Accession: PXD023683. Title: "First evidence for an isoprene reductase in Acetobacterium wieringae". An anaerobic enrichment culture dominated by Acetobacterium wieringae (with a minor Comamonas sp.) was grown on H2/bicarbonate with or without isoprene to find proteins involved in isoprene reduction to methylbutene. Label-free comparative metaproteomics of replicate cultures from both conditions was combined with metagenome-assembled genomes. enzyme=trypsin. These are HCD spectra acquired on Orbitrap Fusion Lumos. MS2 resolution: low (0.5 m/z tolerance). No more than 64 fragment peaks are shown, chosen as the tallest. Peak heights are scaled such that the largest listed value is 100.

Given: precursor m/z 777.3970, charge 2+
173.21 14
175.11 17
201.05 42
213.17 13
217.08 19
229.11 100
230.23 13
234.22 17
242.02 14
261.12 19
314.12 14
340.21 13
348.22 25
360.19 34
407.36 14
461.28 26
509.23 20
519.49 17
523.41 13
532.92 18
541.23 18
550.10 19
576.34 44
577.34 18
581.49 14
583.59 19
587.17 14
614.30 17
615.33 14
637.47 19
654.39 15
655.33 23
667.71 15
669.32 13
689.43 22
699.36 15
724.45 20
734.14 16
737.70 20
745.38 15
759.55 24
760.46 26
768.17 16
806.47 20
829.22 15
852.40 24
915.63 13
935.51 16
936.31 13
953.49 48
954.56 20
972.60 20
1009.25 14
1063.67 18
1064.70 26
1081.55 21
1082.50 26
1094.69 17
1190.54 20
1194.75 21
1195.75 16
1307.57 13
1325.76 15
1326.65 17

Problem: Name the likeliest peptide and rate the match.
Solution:
1) VEMLQTYIDLNSK [99%]

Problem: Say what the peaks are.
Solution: 201.05 = a2 | 229.11 = b2 | 234.22 = y2 | 348.22 = y3 | 360.19 = b3 | 461.28 = y4 | 576.34 = y5 | 577.34 = y5+i | 689.43 = y6 | 852.40 = y7 | 935.51 = y8-H2O | 953.49 = y8 | 954.56 = y8+i | 1081.55 = y9 | 1194.75 = y10 | 1195.75 = y10+i | 1325.76 = y11

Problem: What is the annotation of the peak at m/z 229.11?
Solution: Identity of m/z 229.11: b2 - the first 2 residues (VE), charge 1+.

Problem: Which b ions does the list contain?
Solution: b2 and b3.